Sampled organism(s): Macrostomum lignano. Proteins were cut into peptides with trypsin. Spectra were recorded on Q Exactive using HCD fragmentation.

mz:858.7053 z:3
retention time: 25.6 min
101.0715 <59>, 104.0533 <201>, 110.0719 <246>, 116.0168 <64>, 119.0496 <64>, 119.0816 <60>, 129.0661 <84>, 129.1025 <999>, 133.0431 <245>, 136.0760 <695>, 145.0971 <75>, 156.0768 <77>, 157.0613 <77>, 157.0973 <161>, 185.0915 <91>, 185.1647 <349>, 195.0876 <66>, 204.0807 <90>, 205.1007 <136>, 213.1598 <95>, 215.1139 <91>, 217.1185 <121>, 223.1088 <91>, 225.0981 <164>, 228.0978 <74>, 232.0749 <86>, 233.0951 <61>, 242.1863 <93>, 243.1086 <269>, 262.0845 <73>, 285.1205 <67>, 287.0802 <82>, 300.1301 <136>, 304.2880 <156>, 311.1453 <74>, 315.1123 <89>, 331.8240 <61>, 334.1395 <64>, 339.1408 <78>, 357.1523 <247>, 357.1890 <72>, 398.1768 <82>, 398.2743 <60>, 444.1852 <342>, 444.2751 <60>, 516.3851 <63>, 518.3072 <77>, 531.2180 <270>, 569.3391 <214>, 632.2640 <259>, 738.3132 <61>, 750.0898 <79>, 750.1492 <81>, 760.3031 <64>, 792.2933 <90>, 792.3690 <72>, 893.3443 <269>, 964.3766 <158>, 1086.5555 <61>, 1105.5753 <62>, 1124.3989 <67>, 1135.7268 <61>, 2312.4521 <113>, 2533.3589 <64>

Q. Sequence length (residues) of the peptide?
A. It has 26 residues.

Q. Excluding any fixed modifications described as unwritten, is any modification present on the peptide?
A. Yes. Modification entry: carbamidomethylation on C16 and carbamidomethylation on C19.

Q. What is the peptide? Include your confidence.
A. VLKGGNPSSYTMAGSC(+57.02)ATC(+57.02)TSSGGHS [very high]

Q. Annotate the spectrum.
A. 136.0760 is Y immonium, 185.1647 is a2, 444.1852 is y5, 531.2180 is y6, 893.3443 is y9, 243.1086 is y2, 632.2640 is y7, 357.1523 is y4, 110.0719 is H immonium, 133.0431 is C(cam) immonium, 569.3391 is b6, 104.0533 is M immonium, 225.0981 is y2-18, 157.0973 is int PS-28, 964.3766 is y10, 300.1301 is y3, 205.1007 is int TM-28, 213.1598 is b2, 242.1863 is int LK, 185.0915 is int PS, 204.0807 is int C(+57.02)A-28, 792.2933 is y8, 232.0749 is int C(+57.02)A, 129.0661 is int AG, 339.1408 is y4-18, 262.0845 is int TC(+57.02), 357.1890 is int KGGN, 1124.3989 is y11, 195.0876 is int GH, 1086.5555 is b11-18, 233.0951 is int TM, 398.2743 is b4, 101.0715 is int AG-28